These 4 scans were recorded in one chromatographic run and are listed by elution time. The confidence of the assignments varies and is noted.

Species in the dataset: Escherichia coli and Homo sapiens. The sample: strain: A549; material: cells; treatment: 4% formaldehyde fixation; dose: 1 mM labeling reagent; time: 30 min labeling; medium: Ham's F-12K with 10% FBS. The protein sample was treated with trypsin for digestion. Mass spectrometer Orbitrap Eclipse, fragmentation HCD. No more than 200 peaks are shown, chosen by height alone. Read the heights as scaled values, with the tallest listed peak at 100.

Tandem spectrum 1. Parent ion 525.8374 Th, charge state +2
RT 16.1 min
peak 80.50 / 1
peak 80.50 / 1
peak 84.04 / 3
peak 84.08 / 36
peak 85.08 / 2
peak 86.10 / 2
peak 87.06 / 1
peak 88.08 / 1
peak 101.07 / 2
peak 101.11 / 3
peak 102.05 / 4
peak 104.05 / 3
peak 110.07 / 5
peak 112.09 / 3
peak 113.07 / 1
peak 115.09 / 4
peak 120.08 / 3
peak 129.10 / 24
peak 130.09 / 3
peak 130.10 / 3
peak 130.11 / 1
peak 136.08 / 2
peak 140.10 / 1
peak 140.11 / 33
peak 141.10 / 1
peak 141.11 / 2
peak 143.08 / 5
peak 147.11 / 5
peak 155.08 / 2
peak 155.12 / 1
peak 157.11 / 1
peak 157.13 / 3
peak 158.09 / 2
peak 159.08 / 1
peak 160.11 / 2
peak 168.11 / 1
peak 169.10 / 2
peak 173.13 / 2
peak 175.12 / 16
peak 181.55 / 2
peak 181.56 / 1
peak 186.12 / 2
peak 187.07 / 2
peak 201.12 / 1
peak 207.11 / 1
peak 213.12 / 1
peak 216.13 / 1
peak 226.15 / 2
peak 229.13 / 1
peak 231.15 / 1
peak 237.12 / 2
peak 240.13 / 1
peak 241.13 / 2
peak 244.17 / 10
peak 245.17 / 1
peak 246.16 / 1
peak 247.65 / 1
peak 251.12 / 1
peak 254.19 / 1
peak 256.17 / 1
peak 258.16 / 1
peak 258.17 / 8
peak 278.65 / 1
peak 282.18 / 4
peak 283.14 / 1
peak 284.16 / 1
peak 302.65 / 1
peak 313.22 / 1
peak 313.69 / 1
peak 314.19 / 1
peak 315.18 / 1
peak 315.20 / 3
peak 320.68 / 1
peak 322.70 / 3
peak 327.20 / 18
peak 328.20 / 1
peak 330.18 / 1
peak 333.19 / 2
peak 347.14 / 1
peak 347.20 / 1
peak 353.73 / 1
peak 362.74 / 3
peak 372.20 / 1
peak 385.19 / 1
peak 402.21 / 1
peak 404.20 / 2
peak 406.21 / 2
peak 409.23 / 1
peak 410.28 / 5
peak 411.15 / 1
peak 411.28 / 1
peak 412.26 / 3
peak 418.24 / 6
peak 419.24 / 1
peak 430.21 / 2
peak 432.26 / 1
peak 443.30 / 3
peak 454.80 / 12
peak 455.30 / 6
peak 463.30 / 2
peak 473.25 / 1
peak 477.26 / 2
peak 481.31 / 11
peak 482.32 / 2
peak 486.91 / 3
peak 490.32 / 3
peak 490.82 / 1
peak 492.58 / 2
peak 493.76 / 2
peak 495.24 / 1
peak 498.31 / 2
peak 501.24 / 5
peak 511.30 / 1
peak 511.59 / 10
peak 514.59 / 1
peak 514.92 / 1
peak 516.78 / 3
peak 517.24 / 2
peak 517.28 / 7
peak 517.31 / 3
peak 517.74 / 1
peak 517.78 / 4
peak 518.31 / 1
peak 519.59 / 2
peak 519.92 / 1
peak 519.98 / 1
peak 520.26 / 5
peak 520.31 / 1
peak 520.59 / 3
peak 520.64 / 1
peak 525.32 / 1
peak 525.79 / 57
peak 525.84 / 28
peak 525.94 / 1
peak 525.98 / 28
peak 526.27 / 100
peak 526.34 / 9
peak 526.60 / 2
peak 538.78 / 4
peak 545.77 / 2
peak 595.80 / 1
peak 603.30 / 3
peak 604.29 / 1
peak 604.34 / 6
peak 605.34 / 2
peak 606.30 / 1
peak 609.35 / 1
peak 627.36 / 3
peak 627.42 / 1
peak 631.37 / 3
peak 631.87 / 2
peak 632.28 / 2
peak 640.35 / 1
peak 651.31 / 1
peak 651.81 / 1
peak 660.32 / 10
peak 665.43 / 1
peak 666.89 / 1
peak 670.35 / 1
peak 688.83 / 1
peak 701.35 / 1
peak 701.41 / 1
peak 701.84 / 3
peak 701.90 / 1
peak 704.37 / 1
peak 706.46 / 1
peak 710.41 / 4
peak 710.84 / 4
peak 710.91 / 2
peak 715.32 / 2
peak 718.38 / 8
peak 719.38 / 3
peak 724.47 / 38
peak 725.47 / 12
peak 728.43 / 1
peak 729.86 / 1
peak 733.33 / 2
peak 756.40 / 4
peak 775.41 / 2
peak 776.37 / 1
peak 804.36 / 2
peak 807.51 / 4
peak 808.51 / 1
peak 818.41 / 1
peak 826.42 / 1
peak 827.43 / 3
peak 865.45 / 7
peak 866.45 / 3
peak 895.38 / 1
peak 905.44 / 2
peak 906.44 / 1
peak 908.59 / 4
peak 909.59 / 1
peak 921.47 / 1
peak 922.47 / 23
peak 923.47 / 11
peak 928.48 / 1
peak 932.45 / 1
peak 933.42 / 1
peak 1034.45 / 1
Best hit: AAK(+56.03)PK(+56.03)KAPK (90%)
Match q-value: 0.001
Neutral mass: 1049.660 Da
Labelled peaks: 84.08 Imm-K-NH3, 85.08 Imm-K-NH3 isotope, 101.11 Imm-K, 115.09 a2, 129.10 y1-H2O, 130.09 y1-NH3, 130.11 y1-H2O isotope, 143.08 b2, 147.11 y1, 226.15 y2-H2O, 244.17 y2, 245.17 y2 isotope, 315.20 y3, 327.20 b3, 328.20 b3 isotope, 362.74 y6++, 410.28 PK(+56.03)K internal, 411.28 PK(+56.03)K internal isotope, 443.30 y4, 454.80 y7++, 455.30 y7++ isotope, 481.31 PK(+56.03)KA internal, 482.32 PK(+56.03)KA internal isotope, 490.32 y8++, 490.82 y8++ isotope, 525.84 parent++, 627.42 y5, 724.47 y6, 725.47 y6 isotope, 807.51 b7, 808.51 b7 isotope, 908.59 y7, 909.59 y7 isotope

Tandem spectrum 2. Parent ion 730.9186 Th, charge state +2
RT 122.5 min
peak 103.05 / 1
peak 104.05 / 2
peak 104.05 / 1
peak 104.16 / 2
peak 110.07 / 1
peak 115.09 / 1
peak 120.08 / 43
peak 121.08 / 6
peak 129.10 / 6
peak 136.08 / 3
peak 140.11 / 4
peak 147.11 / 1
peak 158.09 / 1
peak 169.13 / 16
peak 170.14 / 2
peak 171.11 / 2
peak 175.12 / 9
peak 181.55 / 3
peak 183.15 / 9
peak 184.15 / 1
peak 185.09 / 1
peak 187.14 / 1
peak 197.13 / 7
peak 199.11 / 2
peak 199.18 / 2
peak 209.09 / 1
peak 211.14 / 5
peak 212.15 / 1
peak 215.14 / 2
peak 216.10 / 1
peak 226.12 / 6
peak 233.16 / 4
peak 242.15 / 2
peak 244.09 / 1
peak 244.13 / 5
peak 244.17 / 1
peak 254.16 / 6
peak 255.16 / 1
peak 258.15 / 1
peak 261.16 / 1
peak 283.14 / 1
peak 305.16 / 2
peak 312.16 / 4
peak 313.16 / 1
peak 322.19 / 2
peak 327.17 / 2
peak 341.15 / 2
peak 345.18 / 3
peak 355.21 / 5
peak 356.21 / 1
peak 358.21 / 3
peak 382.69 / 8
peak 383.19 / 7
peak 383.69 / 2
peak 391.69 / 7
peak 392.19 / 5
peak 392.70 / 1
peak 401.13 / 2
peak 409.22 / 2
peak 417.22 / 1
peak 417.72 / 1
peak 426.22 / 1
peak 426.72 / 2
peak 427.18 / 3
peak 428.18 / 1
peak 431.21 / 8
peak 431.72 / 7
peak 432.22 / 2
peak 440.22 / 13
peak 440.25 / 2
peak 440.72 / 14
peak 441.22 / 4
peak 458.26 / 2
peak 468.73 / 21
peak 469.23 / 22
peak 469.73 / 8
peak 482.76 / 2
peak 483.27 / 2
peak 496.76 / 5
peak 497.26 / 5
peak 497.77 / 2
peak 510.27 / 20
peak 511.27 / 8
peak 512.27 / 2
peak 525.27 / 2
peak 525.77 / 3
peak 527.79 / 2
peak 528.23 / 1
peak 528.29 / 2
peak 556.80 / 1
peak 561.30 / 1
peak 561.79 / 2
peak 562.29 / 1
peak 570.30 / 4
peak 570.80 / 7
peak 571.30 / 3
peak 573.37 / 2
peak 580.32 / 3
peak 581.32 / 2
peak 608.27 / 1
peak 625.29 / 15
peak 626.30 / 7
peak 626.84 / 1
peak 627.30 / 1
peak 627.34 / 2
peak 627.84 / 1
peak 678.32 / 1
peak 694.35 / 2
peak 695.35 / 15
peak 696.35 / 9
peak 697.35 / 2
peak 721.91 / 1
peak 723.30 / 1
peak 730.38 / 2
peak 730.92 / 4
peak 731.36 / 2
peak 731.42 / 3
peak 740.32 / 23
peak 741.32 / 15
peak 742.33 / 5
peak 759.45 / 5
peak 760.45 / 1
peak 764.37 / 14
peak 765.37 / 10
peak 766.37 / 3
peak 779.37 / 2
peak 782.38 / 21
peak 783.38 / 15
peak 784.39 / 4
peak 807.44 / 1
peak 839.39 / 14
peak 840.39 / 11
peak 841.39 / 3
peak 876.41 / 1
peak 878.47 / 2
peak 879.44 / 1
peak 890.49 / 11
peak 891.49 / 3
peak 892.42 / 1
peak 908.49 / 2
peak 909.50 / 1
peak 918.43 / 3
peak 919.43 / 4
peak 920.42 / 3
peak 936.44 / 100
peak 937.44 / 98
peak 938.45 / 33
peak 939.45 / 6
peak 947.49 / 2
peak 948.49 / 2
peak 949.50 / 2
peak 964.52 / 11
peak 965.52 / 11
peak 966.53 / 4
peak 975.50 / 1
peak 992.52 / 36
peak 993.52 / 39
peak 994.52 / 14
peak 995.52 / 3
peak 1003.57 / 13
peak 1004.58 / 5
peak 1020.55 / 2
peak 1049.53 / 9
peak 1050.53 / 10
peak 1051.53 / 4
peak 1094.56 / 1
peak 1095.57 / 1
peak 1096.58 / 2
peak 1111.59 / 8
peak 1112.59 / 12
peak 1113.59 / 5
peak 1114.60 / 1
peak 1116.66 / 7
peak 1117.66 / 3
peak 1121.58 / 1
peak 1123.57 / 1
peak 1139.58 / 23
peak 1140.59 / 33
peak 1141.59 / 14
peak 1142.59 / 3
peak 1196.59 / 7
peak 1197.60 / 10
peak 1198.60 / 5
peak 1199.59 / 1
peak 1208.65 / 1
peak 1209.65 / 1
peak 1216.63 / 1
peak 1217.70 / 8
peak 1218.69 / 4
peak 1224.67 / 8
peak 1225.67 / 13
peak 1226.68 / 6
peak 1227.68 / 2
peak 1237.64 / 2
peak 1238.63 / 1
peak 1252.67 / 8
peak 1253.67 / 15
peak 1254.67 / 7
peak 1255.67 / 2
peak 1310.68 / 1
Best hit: DKTIIMWK(+56.03)LTR (40%); alternatively anything else (60%)
Neutral mass: 1459.823 Da
Labelled peaks: 104.05 Imm-M, 158.09 y1-NH3, 175.12 y1, 226.12 b2-H2O, 244.13 b2, 327.17 b3-H2O, 345.18 b3, 440.25 b4-H2O, 458.26 b4, 527.79 b8-H2O++, 528.29 b8-H2O++ isotope, 573.37 y4, 721.91 parent-H2O++, 730.92 parent++, 731.42 parent++ isotope, 759.45 y5, 760.45 y5 isotope, 890.49 y6, 891.49 y6 isotope, 1003.57 y7, 1004.58 y7 isotope, 1116.66 y8, 1117.66 y8 isotope, 1217.70 y9

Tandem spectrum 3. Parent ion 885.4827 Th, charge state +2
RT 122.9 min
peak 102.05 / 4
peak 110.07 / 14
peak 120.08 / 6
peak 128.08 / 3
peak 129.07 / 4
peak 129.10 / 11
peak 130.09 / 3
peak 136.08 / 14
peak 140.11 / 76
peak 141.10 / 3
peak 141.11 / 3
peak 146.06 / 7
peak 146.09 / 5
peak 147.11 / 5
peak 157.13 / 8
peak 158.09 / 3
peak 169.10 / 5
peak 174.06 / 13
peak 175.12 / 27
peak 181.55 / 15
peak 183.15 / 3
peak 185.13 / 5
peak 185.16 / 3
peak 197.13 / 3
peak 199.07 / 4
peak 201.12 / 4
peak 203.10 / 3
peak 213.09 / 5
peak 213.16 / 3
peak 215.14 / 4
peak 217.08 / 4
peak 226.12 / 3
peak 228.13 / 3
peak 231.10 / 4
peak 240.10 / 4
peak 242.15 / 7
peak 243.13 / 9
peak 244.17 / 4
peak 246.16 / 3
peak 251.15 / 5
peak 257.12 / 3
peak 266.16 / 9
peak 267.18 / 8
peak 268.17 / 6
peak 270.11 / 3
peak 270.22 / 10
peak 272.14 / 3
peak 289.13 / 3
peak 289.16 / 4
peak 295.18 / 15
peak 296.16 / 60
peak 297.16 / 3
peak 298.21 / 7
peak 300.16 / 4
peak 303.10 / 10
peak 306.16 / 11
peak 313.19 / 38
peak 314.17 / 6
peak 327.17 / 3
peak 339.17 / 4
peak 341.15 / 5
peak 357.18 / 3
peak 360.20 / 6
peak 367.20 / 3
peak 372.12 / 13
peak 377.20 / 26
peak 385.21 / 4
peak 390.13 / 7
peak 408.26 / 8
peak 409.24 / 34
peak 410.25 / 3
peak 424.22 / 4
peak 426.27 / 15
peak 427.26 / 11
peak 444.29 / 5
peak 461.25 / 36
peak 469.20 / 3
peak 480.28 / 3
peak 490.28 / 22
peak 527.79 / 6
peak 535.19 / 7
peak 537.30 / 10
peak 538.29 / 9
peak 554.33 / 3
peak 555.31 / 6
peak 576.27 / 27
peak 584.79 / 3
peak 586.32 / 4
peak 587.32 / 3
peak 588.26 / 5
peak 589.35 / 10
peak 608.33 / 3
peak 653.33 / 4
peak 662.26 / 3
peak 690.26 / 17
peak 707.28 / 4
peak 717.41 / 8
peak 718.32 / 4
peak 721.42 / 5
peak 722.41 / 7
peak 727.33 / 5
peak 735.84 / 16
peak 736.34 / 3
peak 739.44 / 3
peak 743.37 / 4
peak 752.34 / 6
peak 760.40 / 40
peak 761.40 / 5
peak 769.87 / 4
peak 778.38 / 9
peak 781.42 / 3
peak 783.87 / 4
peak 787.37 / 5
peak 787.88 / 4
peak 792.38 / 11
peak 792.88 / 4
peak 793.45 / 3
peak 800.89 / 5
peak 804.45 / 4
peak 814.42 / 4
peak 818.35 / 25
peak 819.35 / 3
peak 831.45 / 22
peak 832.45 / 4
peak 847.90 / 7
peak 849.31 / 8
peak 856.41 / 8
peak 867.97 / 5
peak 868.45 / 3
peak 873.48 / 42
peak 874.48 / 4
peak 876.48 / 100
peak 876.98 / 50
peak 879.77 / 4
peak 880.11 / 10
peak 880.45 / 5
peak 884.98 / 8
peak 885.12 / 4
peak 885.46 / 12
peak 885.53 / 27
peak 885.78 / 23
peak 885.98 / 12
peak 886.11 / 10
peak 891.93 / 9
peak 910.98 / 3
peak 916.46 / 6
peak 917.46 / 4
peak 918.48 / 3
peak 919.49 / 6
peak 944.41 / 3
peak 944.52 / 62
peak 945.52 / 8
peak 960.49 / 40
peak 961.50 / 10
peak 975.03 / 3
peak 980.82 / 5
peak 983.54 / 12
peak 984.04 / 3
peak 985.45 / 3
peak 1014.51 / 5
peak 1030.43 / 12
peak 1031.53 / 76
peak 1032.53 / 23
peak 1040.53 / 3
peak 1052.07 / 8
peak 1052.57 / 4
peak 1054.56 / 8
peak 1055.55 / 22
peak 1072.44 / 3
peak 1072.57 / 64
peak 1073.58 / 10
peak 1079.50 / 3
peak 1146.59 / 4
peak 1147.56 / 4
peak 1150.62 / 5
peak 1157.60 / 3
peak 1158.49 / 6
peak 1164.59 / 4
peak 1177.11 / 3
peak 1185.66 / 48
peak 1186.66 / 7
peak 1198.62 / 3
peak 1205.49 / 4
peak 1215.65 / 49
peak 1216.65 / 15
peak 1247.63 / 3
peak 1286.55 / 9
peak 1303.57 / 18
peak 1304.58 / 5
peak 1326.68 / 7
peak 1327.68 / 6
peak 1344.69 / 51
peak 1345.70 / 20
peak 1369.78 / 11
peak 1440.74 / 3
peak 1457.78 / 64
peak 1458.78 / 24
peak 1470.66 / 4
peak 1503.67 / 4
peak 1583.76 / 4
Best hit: QK(+56.03)LEK(+56.03)AENQVLAMR (90%)
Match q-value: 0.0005
Neutral mass: 1768.951 Da
Labelled peaks: 102.05 Imm-E, 157.13 LA-CO internal, 158.09 y1-NH3, 175.12 y1, 185.13 LA internal, 185.16 VL-CO internal, 213.16 VL internal, 215.14 LE-CO internal, 228.13 QV internal, 243.13 LE internal, 270.22 K(+56.03)L-CO internal, 289.13 y2-NH3, 295.18 b2-H2O, 296.16 b2-NH3, 297.16 b2-NH3 isotope, 298.21 K(+56.03)L internal, 306.16 y2, 313.19 b2, 314.17 EK(+56.03) internal, 367.20 EK(+56.03)A-H2O internal, 377.20 y3, 385.21 EK(+56.03)A internal, 408.26 b3-H2O, 409.24 b3-NH3, 410.25 b3-NH3 isotope, 426.27 b3, 427.26 K(+56.03)LE internal, 490.28 y4, 537.30 b4-H2O, 538.29 b4-NH3, 555.31 b4, 589.35 y5, 608.33 y10++, 717.41 y6, 721.42 b5-H2O, 722.41 b5-NH3, 739.44 b5, 793.45 b6-NH3, 814.42 y7-NH3, 831.45 y7, 832.45 y7 isotope, 876.48 parent-H2O++, 876.98 parent-H2O++ isotope, 960.49 y8, 961.50 y8 isotope, 1014.51 y9-NH3, 1031.53 y9, 1032.53 y9 isotope, 1164.59 b9-NH3, 1198.62 y10-NH3, 1215.65 y10, 1216.65 y10 isotope, 1326.68 y11-H2O, 1327.68 y11-H2O isotope, 1344.69 y11, 1345.70 y11 isotope, 1440.74 y12-NH3, 1457.78 y12, 1458.78 y12 isotope

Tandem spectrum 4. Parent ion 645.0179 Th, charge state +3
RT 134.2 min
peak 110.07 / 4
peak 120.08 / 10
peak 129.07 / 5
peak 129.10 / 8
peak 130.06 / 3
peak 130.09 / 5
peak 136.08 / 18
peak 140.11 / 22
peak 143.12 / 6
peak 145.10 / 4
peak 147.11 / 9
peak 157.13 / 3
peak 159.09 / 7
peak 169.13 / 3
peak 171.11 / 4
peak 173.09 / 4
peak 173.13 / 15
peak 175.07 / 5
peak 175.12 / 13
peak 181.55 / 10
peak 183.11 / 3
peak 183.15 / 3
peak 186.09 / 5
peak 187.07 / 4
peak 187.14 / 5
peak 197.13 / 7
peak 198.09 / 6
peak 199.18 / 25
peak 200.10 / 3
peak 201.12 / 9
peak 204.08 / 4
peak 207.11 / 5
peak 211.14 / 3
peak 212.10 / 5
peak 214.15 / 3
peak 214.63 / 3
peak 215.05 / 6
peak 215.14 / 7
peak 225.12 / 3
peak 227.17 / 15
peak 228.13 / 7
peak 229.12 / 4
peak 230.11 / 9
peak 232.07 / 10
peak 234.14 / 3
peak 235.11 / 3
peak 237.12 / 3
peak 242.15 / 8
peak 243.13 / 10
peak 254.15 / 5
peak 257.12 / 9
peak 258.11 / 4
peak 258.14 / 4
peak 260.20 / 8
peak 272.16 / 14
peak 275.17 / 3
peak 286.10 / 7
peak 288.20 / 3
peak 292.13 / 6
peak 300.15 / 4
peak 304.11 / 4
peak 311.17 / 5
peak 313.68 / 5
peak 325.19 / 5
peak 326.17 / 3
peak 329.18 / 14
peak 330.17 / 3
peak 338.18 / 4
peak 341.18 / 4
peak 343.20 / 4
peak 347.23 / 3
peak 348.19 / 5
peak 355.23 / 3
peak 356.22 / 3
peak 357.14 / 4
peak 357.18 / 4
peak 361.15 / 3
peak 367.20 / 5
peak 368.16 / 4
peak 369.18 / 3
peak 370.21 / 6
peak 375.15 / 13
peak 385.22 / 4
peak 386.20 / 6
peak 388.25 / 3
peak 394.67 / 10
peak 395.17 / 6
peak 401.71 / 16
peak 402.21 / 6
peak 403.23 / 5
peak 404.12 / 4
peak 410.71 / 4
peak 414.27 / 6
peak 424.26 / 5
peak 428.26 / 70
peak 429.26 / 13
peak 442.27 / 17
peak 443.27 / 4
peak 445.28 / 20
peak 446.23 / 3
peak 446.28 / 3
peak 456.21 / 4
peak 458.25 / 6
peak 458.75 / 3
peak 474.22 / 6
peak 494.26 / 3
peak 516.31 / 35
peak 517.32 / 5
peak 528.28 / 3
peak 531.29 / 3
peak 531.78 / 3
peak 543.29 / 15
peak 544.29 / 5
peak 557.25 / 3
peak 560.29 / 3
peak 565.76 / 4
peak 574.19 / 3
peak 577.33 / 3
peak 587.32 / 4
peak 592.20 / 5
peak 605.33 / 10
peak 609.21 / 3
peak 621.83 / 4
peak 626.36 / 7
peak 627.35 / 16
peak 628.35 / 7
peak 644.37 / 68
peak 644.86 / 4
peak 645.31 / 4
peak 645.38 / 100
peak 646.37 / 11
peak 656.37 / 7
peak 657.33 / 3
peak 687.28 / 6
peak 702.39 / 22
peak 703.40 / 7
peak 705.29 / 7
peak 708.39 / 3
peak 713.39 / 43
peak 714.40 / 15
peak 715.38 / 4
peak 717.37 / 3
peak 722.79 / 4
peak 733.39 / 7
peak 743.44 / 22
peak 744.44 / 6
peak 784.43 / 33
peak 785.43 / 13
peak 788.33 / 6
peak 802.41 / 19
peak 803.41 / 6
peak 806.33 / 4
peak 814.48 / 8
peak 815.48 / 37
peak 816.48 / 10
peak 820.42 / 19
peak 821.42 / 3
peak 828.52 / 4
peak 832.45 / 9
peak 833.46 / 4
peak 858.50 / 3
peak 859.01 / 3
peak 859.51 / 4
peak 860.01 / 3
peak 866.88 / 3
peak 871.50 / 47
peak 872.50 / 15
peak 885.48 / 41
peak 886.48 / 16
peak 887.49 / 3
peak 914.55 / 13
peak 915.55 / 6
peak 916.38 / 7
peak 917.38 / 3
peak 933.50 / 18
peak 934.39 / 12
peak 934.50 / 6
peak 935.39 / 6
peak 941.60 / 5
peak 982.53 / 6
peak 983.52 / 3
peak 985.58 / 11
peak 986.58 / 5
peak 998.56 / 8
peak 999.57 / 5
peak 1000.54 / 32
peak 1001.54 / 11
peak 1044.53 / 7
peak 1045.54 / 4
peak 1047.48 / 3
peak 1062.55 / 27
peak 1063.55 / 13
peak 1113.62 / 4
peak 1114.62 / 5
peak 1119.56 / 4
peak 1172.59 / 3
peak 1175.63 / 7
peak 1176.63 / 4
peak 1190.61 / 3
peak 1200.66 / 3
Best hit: SK(+56.03)GIYQSLEGAVQAGQLK (75%); alternatively anything else (25%)
Neutral mass: 1932.032 Da
Labelled peaks: 129.10 y1-H2O, 130.09 y1-NH3, 136.08 Imm-Y, 147.11 y1, 228.13 GAV internal, 254.15 b2-H2O, 257.12 QAG internal, 258.11 EGA internal, 260.20 y2, 272.16 b2, 300.15 LEG internal, 311.17 b3-H2O, 329.18 b3, 330.17 SLE internal, 355.23 K(+56.03)GI internal, 357.18 EGAV internal, 367.20 b6++, 370.21 AVQA internal, 388.25 y3, 401.71 b7-H2O++, 402.21 b7-H2O++ isotope, 410.71 b7++, 414.27 a4, 424.26 b4-H2O, 442.27 b4, 443.27 b4 isotope, 445.28 y4, 446.28 y4 isotope, 458.25 b8-H2O++, 458.75 b8-H2O++ isotope, 516.31 y5, 517.32 y5 isotope, 531.78 b9++, 560.29 b10++, 577.33 a5, 587.32 b5-H2O, 605.33 b5, 627.35 y6-NH3, 628.35 y6-NH3 isotope, 733.39 b6, 743.44 y7, 744.44 y7 isotope, 802.41 b7-H2O, 803.41 b7-H2O isotope, 814.48 y8, 820.42 b7, 821.42 b7 isotope, 871.50 y9, 872.50 y9 isotope, 933.50 b8, 934.50 b8 isotope, 982.53 y10-H2O, 1000.54 y10, 1001.54 y10 isotope, 1044.53 b9-H2O, 1045.54 b9-H2O isotope, 1062.55 b9, 1063.55 b9 isotope, 1113.62 y11, 1114.62 y11 isotope, 1119.56 b10, 1172.59 b11-H2O, 1190.61 b11, 1200.66 y12